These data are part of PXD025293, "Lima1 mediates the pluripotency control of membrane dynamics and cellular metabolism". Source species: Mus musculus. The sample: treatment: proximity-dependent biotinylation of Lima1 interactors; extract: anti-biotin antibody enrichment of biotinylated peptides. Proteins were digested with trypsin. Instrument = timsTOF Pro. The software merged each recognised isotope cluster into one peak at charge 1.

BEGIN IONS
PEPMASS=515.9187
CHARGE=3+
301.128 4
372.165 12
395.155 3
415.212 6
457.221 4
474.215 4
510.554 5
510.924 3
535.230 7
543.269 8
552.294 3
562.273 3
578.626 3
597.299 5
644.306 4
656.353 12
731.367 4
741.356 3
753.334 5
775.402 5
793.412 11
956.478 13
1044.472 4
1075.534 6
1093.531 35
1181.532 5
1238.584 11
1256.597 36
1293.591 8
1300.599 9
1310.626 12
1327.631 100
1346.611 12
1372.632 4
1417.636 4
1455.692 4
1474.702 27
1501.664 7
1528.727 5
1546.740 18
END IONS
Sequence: AFAYHYHLQMHK
ID confidence: 99%
Formula: C73H100N20O16S; Calculated mass: 1544.7347 Da; Precursor mass error: -0.3 ppm; Explained intensity: 64%; Observed mass: 1544.734 Da
Fragment annotation:
1327.631 y10
1256.597 y9
1093.531 y8
1474.702 y11
956.478 y7
656.353 y5
372.165 int(AYH)
793.412 y6
543.269 y4
535.230 int(AYHY)
415.212 y3
753.334 b6
301.128 int(YH)